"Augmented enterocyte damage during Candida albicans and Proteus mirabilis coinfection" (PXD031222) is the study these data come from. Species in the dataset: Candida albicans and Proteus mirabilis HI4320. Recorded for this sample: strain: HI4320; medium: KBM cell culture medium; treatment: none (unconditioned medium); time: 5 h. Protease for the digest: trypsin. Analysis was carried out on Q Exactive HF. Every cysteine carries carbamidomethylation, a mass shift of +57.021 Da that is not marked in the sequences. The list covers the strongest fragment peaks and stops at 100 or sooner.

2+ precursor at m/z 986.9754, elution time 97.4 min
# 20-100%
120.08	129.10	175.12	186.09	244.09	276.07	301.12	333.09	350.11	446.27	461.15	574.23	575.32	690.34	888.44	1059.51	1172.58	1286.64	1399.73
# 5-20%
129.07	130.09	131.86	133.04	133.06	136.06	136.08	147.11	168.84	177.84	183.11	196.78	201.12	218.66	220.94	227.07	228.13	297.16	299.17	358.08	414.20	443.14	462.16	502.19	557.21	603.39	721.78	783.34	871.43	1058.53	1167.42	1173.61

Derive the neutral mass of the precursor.
Taking the proton mass 1.00728 off the m/z and then multiplying by 2 gives 1971.936 Da.

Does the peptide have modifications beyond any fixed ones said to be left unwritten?
Yes, it carries deamidation on N13.

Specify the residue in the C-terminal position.
Arginine, R.

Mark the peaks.
175.12 = y1; 446.27 = y4; 575.32 = y5; 690.34 = y6; 888.44 = y8; 1059.51 = y10; 1286.64 = y12; 1399.73 = y13; 276.07 = b2; 333.09 = b3; 461.15 = b4; 574.23 = b5; 443.14 = b4-H2O; 557.21 = b5-NH3; 783.34 = b7-H2O; 133.04 = a1; 183.11 = internal SI-H2O; 186.09 = internal GQ; 201.12 = internal SI; 228.13 = internal IN; 299.17 = internal GQI; 301.12 = internal DGQ; 414.20 = internal DGQI

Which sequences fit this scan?
#1 CDGQIINIGNPTN(+0.98)EASIR, probability 99%

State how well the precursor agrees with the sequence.
Expected m/z 986.9733; deviation +2.1 ppm.

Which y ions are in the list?
y1, y4, y5, y6, y8, y10, y12 and y13.

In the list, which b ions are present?
b2, b3, b4 and b5.

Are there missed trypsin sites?
It has none.